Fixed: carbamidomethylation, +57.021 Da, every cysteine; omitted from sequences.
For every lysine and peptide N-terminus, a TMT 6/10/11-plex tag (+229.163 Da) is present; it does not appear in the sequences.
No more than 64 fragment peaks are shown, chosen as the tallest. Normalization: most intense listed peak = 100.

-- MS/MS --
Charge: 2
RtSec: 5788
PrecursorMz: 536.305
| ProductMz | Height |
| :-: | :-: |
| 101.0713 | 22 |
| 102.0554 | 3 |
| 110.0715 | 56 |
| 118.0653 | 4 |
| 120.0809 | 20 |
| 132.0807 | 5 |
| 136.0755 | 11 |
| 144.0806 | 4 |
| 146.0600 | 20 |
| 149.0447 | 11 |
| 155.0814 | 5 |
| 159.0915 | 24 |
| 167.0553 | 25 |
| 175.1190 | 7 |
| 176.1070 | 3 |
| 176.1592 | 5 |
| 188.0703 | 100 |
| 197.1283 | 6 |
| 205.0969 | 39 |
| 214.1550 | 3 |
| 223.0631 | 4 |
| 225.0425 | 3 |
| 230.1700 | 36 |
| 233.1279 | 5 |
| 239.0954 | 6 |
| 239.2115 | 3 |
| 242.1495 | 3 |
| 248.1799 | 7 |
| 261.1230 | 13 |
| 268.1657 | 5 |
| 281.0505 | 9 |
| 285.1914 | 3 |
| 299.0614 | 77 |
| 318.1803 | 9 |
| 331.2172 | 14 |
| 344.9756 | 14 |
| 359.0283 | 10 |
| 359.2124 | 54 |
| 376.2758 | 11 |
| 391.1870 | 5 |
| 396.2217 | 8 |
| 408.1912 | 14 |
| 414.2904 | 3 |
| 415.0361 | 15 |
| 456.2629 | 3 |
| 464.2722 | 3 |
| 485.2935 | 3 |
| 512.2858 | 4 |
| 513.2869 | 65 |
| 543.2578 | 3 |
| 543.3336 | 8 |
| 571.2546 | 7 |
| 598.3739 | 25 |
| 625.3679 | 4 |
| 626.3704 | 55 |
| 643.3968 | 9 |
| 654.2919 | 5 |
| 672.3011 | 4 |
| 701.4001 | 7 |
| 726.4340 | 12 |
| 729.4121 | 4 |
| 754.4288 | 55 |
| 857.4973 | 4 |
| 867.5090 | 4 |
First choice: EPGLQIW (strong, 95%)
Mods: only the fixed ones
Theoretical neutral mass: 1070.5963 Da
Share of listed intensity explained: 44%
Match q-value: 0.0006
Measured neutral mass: 1070.595 Da
Order not fixed by the main ion series: none
Assignments: 101.0713: Imm-Q | 102.0554: Imm-E | 159.0915: Imm-W | 205.0969: y1 | 230.1700: tag ion | 268.1657: int. PGL | 318.1803: y2 | 331.2172: a1 | 359.2124: b1 | 396.2217: int. PGLQ | 456.2629: b2 | 485.2935: a3 | 513.2869: b3 | 598.3739: a4 | 626.3704: b4 | 726.4340: a5 | 754.4288: b5 | 867.5090: b6

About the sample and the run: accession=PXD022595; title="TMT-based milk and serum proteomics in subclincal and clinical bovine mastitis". The sample originates from Bos taurus. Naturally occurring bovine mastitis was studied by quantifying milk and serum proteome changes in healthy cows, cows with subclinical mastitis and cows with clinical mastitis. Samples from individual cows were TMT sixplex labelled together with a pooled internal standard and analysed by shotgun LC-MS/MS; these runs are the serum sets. Sample details: material: serum. The sample was digested using trypsin. The measurements were made on Q Exactive.